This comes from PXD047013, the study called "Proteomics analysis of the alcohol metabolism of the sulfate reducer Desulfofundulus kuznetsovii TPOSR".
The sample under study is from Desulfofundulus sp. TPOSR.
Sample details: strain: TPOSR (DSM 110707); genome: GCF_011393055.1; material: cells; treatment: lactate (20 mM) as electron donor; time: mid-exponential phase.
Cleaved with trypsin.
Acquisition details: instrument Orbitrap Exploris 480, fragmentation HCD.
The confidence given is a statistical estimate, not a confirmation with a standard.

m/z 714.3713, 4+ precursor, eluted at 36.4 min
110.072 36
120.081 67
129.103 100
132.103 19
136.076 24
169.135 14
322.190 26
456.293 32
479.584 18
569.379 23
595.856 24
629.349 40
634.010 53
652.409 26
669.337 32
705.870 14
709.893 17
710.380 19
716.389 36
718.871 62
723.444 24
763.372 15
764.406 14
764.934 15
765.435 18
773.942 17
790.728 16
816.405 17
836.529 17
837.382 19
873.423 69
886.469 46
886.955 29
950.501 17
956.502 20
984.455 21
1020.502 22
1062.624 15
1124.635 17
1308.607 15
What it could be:
#1 EGERDWYASTIQDIKGGELHIALPR (prob. 0.90)
Formula: C126H196N36O40; Theoretical neutral mass: 2853.4410 Da; Precursor error: +5.3 ppm; Intensity explained: 24%; Bonds covered: 6 of 24; Observed mass: 2853.456 Da
Marked peaks: immonium H at 110.072 | y4 at 456.293 | HIA internal at 322.190 | y12^2 at 652.409 | y11^2 at 595.856 | immonium Y at 136.076 | y5 at 569.379 | y14-NH3^2 at 765.435 | y14^2 at 773.942 | y14-H2O^2 at 764.934 | y10 at 1062.624 | b11 at 1308.607